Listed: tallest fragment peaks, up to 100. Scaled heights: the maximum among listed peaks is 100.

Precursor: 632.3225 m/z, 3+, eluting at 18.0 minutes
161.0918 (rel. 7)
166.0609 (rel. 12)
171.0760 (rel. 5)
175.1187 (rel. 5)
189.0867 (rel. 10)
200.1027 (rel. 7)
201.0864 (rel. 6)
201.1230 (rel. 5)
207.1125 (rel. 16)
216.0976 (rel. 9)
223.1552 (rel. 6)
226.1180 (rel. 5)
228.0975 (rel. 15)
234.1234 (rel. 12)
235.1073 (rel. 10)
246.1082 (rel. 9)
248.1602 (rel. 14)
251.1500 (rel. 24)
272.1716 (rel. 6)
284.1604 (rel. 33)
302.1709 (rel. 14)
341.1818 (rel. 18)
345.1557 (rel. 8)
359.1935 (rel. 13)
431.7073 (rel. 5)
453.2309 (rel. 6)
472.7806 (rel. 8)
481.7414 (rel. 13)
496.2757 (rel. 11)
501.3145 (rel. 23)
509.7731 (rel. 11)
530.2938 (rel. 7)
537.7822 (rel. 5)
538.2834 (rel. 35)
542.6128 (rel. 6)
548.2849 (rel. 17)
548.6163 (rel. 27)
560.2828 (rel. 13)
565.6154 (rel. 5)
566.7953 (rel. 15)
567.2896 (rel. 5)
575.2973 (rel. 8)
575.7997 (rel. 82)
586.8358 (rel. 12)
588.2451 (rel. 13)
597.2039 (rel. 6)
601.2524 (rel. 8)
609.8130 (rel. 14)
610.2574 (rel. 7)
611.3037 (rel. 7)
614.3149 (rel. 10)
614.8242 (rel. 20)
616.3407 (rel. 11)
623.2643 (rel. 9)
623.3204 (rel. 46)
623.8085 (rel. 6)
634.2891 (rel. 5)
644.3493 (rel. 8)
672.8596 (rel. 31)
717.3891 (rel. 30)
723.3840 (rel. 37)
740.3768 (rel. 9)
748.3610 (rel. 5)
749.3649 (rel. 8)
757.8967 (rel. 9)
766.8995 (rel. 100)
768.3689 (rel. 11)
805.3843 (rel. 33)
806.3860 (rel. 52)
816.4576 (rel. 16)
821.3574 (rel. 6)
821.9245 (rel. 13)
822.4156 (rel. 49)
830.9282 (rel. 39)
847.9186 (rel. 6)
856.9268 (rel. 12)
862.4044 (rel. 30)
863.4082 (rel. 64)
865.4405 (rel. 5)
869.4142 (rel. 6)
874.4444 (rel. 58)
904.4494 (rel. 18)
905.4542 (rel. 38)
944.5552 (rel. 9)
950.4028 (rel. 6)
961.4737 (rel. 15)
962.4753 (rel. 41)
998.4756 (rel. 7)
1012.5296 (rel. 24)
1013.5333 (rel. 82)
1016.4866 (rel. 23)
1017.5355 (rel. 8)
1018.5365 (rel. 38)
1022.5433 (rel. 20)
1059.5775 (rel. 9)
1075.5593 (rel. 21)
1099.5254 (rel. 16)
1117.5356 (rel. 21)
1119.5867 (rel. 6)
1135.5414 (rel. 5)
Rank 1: FSQSTGDIDKVTDTKPR, 99%
Modifications: none; Chemical formula: C80H131N23O30; Calculated mass: 1893.9432 Da; Error: +1.3 ppm; Bond coverage: 15 of 16; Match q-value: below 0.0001; From protein: Transcription initiation factor TFIID subunit 1 (TAF1, P21675); Species: Homo sapiens
Marked peaks: {"y_1": 175.1187, "a_2": 207.1125, "internal STG-H2O": 228.0975, "b_2": 235.1073, "internal STG": 246.1082, "y_2": 272.1716, "b_3-H2O": 345.1557, "y_8 2+": 472.7806, "y_4": 501.3145, "y_9 2+": 530.2938, "y_10 2+": 586.8358, "y_5": 616.3407, "y_11 2+": 644.3493, "y_12 2+": 672.8596, "y_6": 717.3891, "y_13 2+": 723.3840, "y_14-H2O 2+": 757.8967, "y_14 2+": 766.8995, "y_7": 816.4576, "y_15-H2O 2+": 821.9245, "y_15-NH3 2+": 822.4156, "y_15 2+": 830.9282, "y_16-H2O 2+": 865.4405, "y_16 2+": 874.4444, "y_8": 944.5552, "y_9": 1059.5775}

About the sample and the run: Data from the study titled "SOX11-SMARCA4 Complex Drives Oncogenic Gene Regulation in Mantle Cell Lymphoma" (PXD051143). Species: Homo sapiens. Sample details: strain: JVM2; material: nuclear protein extract; genotype: BioID2-SOX11 fusion; treatment: doxycycline 0.1 ug/mL and biotin 50 uM; time: 24 h; extract: streptavidin pull-down of biotinylated proteins. Proteins were subjected to digestion with trypsin. Measured on Orbitrap Fusion Lumos (HCD).